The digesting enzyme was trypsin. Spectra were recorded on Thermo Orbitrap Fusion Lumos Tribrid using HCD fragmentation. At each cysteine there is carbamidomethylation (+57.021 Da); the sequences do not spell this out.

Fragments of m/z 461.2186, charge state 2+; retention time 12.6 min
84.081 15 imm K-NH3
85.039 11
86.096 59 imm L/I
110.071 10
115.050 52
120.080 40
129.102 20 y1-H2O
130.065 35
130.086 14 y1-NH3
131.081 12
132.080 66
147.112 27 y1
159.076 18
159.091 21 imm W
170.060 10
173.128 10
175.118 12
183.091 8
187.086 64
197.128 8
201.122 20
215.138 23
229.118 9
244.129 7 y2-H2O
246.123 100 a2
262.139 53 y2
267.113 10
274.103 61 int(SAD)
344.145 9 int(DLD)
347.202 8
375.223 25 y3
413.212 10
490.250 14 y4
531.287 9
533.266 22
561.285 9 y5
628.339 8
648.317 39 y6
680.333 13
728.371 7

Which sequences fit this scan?
#1 SWSADLDK, near certain